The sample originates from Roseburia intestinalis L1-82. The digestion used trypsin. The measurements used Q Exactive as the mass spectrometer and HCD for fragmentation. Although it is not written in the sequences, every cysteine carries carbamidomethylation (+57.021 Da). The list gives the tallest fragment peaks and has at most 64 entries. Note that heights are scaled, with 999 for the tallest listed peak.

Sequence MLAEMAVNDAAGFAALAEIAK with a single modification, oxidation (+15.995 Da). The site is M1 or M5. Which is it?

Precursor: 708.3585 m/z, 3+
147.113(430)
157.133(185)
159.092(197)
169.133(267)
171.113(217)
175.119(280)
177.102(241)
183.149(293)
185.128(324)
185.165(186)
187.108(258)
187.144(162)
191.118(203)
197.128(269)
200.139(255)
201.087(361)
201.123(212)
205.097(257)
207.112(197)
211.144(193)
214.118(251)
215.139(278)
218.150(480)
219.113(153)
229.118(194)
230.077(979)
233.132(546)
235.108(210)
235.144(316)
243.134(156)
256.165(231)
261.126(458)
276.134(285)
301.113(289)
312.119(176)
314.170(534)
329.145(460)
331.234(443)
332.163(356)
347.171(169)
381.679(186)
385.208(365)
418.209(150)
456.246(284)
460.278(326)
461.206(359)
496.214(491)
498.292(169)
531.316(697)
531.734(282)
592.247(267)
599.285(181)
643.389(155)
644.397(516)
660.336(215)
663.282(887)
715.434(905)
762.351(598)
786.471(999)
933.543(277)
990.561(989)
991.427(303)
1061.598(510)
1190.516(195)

Putting the modification on M1 matches b2 at 261.126, b3 at 332.163 and b4 at 461.206; putting it on M5 does not. Site assignment: M1 (M(ox)LAEMAVNDAAGFAALAEIAK).

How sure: 99%
Ion assignments: 147.11 (y1) | 157.13 (LA-CO internal) | 171.11 (AV internal) | 177.10 (GF-CO internal) | 185.13 (LA internal) | 191.12 (FA-CO internal) | 197.13 (b2-CH4SO) | 200.14 (y2-H2O) | 201.09 (AE internal) | 201.12 (y2-NH3) | 205.10 (GF internal) | 214.12 (VN internal) | 215.14 (EI-CO internal) | 218.15 (y2) | 219.11 (FA internal) | 230.08 (ND internal) | 233.13 (a2) | 243.13 (EI internal) | 256.17 (AAL internal) | 261.13 (b2) | 276.13 (AGF internal) | 301.11 (NDA internal) | 314.17 (LAE internal) | 329.15 (VND internal) | 331.23 (y3) | 332.16 (b3) | 347.17 (AAGF internal) | 385.21 (ALAE internal) | 460.28 (y4) | 461.21 (b4) | 531.32 (y5) | 592.25 (b5) | 599.29 (b6-CH4SO) | 644.40 (y6) | 663.28 (b6) | 715.43 (y7) | 762.35 (b7) | 786.47 (y8) | 933.54 (y9) | 990.56 (y10) | 991.43 (b9) | 1061.60 (y11) | 1190.52 (b12)